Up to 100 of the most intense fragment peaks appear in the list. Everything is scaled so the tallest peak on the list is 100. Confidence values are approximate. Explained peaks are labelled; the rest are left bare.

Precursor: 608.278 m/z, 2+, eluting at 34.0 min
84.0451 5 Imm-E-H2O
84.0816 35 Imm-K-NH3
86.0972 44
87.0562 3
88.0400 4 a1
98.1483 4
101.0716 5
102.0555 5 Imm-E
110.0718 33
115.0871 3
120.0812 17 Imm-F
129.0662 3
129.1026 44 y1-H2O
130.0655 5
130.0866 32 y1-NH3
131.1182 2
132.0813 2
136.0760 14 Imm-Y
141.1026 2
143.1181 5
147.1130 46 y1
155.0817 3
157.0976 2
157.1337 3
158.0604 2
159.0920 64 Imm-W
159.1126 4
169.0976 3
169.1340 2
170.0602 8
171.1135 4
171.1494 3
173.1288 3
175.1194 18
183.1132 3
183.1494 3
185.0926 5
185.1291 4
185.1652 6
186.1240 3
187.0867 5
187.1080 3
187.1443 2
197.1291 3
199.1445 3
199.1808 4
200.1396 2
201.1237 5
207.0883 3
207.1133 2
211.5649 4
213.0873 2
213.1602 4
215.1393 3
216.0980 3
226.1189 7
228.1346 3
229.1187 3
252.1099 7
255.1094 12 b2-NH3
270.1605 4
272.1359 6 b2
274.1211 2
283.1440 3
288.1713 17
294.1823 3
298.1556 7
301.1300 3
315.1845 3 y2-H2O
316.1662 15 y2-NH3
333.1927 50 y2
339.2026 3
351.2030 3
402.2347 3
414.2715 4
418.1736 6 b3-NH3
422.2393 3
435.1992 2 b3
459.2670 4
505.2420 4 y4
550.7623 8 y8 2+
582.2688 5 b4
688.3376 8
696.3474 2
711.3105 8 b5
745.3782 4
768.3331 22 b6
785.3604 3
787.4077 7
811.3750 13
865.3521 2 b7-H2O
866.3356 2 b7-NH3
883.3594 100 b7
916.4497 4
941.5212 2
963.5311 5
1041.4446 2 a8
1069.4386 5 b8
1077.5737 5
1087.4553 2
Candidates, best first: {"DRYFEGDWK": "99%"}
Mods: none; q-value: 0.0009; Precursor neutral mass: 1214.541 Da

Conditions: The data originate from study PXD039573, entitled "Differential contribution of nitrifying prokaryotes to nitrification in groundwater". Conditions of this sample: material: groundwater filter biomass (0.2 µm); setting: karstic carbonate rock aquifer groundwater; extract: phenol-chloroform protein extract, in-gel tryptic digest. Proteins were cut into peptides with trypsin. MS2 spectra: HCD, acquired on Q Exactive HF.